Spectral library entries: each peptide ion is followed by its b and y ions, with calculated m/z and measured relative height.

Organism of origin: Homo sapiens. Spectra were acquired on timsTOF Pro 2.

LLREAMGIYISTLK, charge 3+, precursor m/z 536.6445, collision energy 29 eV
mass=260.197, height=11 (y2)
mass=361.245, height=16 (y3)
mass=362.716, height=18 (y6 2+)
mass=383.277, height=6 (b3)
mass=386.213, height=20 (b7 2+)
mass=448.277, height=27 (y4)
mass=512.319, height=19 (b4)
mass=524.286, height=16 (b9 2+)
mass=561.361, height=39 (y5)
mass=583.356, height=29 (b5)
mass=624.344, height=17 (b11 2+)
mass=691.379, height=9 (y12 2+)
mass=714.397, height=30 (b6)
mass=724.424, height=100 (y6)
mass=747.921, height=17 (y13 2+)
mass=771.418, height=92 (b7)
mass=837.508, height=12 (y7)
mass=884.502, height=76 (b8)
mass=894.529, height=24 (y8)
mass=1025.570, height=24 (y9)
mass=1047.566, height=23 (b9)

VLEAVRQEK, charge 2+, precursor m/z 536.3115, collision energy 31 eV
mass=276.155, height=31 (y2)
mass=342.202, height=100 (b3)
mass=413.239, height=76 (b4)
mass=560.315, height=80 (y4)
mass=659.383, height=22 (y5)
mass=730.421, height=79 (y6)
mass=859.463, height=48 (y7)
mass=925.510, height=69 (b8)
mass=972.547, height=22 (y8)

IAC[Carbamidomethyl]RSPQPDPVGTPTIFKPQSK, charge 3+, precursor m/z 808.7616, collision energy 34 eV
mass=513.245, height=7 (b9 2+)
mass=523.306, height=72 (y9 2+)
mass=587.351, height=44 (y5)
mass=602.340, height=48 (y11 2+)
mass=611.306, height=81 (b11 2+)
mass=639.817, height=38 (b12 2+)
mass=700.401, height=100 (y13 2+)
mass=734.420, height=38 (y6)
mass=806.441, height=64 (y15 2+)
mass=813.404, height=24 (b7)
mass=1025.483, height=76 (b9)
mass=1045.604, height=45 (y9)
mass=1146.652, height=51 (y10)
mass=1203.673, height=62 (y11)

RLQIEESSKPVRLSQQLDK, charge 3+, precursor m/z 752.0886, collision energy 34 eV
mass=262.140, height=100 (y2)
mass=270.192, height=42 (b2)
mass=385.214, height=42 (b6 2+)
mass=592.343, height=48 (y10 2+)
mass=743.423, height=64 (y13 2+)
mass=768.946, height=85 (b13 2+)
mass=769.420, height=33 (b6)
mass=807.944, height=46 (y14 2+)
mass=876.492, height=70 (b15 2+)
mass=940.521, height=54 (b16 2+)
mass=943.484, height=13 (b8)
mass=1049.579, height=50 (y18 2+)
mass=1054.577, height=39 (b18 2+)